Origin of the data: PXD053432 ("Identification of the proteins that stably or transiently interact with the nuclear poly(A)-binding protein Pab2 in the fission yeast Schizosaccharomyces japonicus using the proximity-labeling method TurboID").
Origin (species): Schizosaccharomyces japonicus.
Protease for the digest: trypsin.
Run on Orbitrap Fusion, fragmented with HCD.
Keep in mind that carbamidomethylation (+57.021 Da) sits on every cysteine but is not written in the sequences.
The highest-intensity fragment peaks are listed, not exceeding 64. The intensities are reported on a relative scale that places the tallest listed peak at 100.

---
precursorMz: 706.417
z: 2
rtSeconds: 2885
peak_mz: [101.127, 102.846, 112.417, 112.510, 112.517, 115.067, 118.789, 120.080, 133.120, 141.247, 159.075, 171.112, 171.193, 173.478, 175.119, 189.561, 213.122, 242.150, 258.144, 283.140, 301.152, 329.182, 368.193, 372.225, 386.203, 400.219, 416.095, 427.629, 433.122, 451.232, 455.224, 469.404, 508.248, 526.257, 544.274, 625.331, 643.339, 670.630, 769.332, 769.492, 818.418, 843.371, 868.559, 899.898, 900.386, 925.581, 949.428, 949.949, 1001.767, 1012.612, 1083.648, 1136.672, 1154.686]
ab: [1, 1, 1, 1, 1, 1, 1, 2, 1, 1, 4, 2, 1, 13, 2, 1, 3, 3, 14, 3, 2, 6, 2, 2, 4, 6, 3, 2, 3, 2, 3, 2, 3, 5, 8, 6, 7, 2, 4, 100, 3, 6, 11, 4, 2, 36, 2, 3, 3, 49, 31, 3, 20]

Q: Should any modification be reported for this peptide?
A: No reportable modification.

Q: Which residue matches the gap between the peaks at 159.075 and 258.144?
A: The spacing of 99.069 matches valine (V), whose residue mass is 99.068.

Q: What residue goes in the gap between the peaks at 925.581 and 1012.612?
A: Observed difference: 87.031. Matching residue: serine (S). Residue mass: 87.032.

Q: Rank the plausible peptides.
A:
#1 SAVAASGVPSLLLAR - high

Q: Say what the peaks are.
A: b2 at 159.075, internal AV at 171.112, y1 at 175.119, internal AVA at 242.150, b3 at 258.144, b4 at 329.182, a5 at 372.225, b5 at 400.219, b7-H2O at 526.257, b7 at 544.274, b8-H2O at 625.331, b8 at 643.339, y7 at 769.492, y8 at 868.559, y9 at 925.581, y10 at 1012.612, y11 at 1083.648, y12-H2O at 1136.672, y12 at 1154.686

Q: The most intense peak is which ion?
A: At m/z 769.492 the ion is y7, which denotes the last 7 residues (PSLLLAR), charge 1+.

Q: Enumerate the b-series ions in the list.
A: b2, b3, b4, b5, b7 and b8.